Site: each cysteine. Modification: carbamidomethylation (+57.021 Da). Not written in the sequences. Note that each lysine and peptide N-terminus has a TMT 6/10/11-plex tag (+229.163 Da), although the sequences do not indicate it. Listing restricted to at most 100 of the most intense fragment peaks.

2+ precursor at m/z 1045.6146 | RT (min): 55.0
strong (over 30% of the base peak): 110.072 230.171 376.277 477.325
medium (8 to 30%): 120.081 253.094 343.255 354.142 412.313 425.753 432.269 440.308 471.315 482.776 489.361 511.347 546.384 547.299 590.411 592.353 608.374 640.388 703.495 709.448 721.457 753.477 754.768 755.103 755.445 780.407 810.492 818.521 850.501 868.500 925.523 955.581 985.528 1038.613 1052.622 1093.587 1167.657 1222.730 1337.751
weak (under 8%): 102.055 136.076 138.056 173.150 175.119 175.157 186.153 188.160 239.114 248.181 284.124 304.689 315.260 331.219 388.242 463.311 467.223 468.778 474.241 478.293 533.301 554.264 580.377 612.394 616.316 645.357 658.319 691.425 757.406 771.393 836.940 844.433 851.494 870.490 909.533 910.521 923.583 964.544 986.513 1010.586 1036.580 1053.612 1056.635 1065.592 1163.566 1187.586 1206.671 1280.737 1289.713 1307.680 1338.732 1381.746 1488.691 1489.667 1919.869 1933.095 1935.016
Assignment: PLAEIDGIELTYGIK [99%]
Mods: only the fixed ones | Elemental formula: C91[13C]8H162N18[15N]2O28 | Share of listed intensity explained: 39% | Bond coverage: 13 of 14 | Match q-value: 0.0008 | Order not shown by the fragments: P1-L2
Peaks accounted for: {"376.277": "y(1)", "489.361": "y(2)", "546.384": "y(3)", "709.448": "y(4)", "810.492": "y(5)", "923.583": "y(6)", "1052.622": "y(7)", "1222.730": "y(9)", "1337.751": "y(10)", "440.308": "b(2)", "511.347": "b(3)", "640.388": "b(4)", "753.477": "b(5)", "868.500": "b(6)", "925.523": "b(7)", "1038.613": "b(8)", "1167.657": "b(9)", "1280.737": "b(10)", "850.501": "b(6)-H2O", "412.313": "a(2)", "612.394": "a(4)", "102.055": "Imm-E", "136.076": "Imm-Y", "230.171": "cleaved tag"}

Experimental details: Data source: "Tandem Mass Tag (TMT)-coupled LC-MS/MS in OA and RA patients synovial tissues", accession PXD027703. The sample analysed here came from Homo sapiens. Experimental condition: run type: fraction series; material: synovial tissue; mixed groups: rheumatoid arthritis pools and osteoarthritis pools; extract: high pH reversed-phase peptide fraction. The enzyme used for digestion was trypsin. Fragment spectra were generated by HCD and measured on Q Exactive.